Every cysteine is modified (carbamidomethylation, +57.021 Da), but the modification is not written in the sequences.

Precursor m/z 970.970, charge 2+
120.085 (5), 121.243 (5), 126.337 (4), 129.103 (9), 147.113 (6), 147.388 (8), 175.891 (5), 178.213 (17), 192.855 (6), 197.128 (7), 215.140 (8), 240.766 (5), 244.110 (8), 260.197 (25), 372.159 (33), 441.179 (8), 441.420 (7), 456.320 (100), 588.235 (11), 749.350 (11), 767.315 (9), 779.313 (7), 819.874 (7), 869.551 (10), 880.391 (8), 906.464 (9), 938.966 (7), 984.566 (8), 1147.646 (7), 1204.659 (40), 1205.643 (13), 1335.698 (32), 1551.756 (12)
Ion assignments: y4 = 456.320, y11 = 1204.659, b3-H2O = 372.159, y12 = 1335.698, y2 = 260.197, y14 = 1551.756, b5-H2O = 588.235, y8 = 869.551, y16++ = 906.464, y1-H2O = 129.103, y9 = 984.566, a2 = 215.140, PV internal = 197.128, y10 = 1147.646, y1 = 147.113
Sequence: ELM[Oxidation]SEMGYDGDKIPVIK - very high
Formula: C84H137N19O29S2
Calculated monoisotopic mass: 1939.9271 Da
Explained intensity: 69%
Bond coverage: 10 of 16
Source protein: Elongation factor Tu (LOC113491704, A0A7E5V8K9)
Protein's organism: Trichoplusia ni
Neutral mass: 1939.925 Da

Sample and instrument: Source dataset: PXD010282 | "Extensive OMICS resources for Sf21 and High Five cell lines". Species in the dataset: Spodoptera frugiperda and Trichoplusia ni. Recorded for this sample: strain: High Five; material: cells; extract: tryptic peptides, high pH reversed-phase prefractionated; method: MaxQuant Andromeda peak list, HCD FTMS. Peptides were generated by digestion with trypsin. Peaks come from MaxQuant's processed lists, in which most multiply charged fragments are given as 1+.